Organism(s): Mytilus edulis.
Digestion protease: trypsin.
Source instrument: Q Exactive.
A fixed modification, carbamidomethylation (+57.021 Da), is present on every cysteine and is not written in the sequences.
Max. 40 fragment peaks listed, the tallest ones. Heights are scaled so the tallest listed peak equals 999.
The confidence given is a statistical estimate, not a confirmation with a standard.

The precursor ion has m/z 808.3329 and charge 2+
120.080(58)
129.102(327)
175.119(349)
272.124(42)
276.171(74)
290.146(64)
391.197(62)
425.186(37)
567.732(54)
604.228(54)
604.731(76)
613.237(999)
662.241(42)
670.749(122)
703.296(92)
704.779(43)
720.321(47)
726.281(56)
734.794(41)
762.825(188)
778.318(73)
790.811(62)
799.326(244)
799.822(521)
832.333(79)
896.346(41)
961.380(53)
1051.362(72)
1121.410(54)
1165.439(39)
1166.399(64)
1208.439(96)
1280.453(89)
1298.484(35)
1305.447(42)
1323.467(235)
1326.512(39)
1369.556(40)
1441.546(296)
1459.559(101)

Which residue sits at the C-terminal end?
Arginine, symbol R.

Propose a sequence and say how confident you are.
FKDSCEENCRDR, confident, 99%

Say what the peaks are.
y1 175.119, y2 290.146, y5 720.321, y6^2 425.186, y9^2 613.237, y10^2 670.749, y11^2 734.794, b2 276.171, b3 391.197, b7 896.346, b10 1326.512, b11 1441.546, y5-17 703.296, y6-17 832.333, y7-17 961.380, y8-17 1121.410, y9-17 1208.439, y9-18^2 604.228, y10-17 1323.467, y10-17^2 662.241, y11-17^2 726.281, precursor-18^2 799.326, precursor-17^2 799.822, imm(F) 120.080, y9-18^2 M+1 604.731

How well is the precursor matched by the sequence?
m/z calculated: 808.3330. Resulting error: -0.1 ppm.